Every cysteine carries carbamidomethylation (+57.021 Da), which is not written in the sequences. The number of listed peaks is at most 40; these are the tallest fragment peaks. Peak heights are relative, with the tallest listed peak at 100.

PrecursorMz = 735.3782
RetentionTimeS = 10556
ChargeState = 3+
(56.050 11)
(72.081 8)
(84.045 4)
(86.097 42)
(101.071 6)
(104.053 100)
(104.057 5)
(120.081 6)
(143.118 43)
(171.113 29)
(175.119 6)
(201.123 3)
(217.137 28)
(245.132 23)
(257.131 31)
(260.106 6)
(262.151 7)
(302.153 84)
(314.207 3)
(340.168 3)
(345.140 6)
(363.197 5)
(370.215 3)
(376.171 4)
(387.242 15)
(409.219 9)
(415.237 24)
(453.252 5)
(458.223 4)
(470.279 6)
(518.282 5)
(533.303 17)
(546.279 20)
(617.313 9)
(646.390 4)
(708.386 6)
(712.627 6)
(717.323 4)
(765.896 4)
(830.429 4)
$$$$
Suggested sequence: GLMLMQDTQLIETLAHFSR
Estimated confidence: 99%
Lower-ranked matches: n/a
Modifications: none
Calculated monoisotopic mass: 2203.1129 Da
Explained intensity: 81%
Cleavages seen: 10 of 18
Source protein: Catalase (CNAG_05256, J9VJW0)
Position in protein: 32-50
Species: Cryptococcus neoformans
Fragment matches: 104.053 (imm. M), 302.153 (b3), 143.118 (a2), 86.097 (imm. L/I), 171.113 (b2), 217.137 (internal LM-CO), 415.237 (b4), 245.132 (internal LM), 546.279 (b5), 387.242 (a4), 409.219 (y3), 617.313 (y5), 262.151 (y2), 260.106 (internal MQ), 175.119 (y1), 345.140 (internal QDT), 120.081 (imm. F), 101.071 (imm. Q), 708.386 (y12 2+), 518.282 (a5), 458.223 (internal DTQL), 376.171 (internal MLM), 84.045 (imm. E-H2O), 765.896 (y13 2+)

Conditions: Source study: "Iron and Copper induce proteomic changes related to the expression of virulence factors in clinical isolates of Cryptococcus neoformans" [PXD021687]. The sample was prepared from Cryptococcus neoformans VNI. Conditions of this sample: strain: clinical isolate 2807 (VNI); material: cytoplasmic protein extract of yeast cells; medium: minimal medium. Digestion: trypsin. Instrument of acquisition: Q Exactive HF.